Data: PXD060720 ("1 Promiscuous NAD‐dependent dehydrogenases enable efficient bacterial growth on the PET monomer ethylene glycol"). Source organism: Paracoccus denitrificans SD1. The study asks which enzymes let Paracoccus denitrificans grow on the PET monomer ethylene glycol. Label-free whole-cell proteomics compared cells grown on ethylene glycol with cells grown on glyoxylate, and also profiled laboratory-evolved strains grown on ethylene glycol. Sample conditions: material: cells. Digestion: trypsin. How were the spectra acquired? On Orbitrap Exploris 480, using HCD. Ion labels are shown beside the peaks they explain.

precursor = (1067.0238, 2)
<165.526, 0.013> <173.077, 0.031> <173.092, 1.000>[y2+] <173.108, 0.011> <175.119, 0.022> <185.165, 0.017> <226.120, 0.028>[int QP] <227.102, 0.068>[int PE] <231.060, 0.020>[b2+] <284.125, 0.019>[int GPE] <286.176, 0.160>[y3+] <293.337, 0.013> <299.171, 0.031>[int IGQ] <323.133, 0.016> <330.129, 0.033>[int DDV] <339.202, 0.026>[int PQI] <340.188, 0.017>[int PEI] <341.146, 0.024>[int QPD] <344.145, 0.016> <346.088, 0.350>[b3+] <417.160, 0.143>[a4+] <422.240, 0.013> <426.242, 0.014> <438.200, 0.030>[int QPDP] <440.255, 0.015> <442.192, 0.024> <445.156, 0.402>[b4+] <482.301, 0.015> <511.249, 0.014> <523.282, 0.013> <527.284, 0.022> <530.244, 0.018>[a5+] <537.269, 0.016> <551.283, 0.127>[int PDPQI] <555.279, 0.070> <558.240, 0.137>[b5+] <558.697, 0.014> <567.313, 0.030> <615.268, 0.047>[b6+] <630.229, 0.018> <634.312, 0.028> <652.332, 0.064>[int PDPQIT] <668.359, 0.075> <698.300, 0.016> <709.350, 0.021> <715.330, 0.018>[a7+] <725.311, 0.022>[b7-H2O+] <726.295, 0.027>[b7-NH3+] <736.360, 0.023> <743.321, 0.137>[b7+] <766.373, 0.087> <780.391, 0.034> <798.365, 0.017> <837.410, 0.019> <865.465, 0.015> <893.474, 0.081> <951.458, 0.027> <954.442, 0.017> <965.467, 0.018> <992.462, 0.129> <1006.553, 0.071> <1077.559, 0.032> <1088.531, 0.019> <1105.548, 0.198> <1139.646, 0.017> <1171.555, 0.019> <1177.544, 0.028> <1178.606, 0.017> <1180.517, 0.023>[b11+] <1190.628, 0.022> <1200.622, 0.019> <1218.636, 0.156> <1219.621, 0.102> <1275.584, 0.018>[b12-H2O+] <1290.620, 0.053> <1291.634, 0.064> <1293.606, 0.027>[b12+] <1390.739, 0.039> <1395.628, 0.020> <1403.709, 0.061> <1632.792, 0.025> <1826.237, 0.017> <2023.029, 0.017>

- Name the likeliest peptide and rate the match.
  DDDVIGQPDPQITGGPEILPG 99%

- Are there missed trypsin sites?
  None were missed.

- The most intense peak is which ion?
  The ion observed at m/z 173.092 is y2+. It represents the last 2 residues (PG), charge 1+.